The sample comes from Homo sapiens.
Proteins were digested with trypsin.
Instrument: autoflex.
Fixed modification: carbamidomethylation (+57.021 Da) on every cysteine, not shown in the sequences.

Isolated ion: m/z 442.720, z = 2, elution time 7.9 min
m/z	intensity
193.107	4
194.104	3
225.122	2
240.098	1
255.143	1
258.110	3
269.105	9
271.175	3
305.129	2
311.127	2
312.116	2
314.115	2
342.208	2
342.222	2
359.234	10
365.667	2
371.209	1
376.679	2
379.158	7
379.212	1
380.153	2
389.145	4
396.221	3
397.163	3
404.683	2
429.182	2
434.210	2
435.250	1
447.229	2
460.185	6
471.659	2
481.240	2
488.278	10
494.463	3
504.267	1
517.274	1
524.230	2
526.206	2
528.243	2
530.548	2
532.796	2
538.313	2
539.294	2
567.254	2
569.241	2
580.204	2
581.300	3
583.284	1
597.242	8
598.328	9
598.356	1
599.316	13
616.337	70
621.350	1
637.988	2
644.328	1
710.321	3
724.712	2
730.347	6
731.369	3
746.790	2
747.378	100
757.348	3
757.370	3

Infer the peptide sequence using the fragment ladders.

The precursor has m/z 442.720 and charge 2+, which gives a neutral mass of 883.425 Da.

The y-ion series, read from the C-terminus, with a start of 19.018 (water plus a proton):
y(n) 359.234: +340.216 = a stretch that the mass alone does not identify
y(n) 488.278: +129.044 = E
y(n) 616.337: +128.059 = Q
y(n) 747.378: +131.041 = M
Last y ion to MH+: 137.05 = H

b ladder as read from the N-terminus, with a proton (1.007) as the base:
b2 269.105: +268.098 = tentatively H + M, order unknown
b3 397.163: +128.058 = Q
b4 526.206: +129.043 = E
b5 597.242: +71.036 = A
b6 710.321: +113.079 = L/I
The gap from the last b ion to the whole peptide (MH+, less water) is 156.10, which corresponds to R

With a calculated mass of 883.433 Da, HMQEALR is the matched peptide. Caveat: nothing in these steps tells L from I.

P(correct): 0.99
Explained peaks: y3 at 359.234; y4 at 488.278; y5 at 616.337; y6 at 747.378; b2 at 269.105; b3 at 397.163; b4 at 526.206; b5 at 597.242; b6 at 710.321; y2-NH3 at 271.175; y3-NH3 at 342.208; y5-H2O at 598.328; y5-NH3 at 599.316; y6-NH3 at 730.347; prec-NH3++ at 434.210; MQE internal at 389.145; MQEA internal at 460.185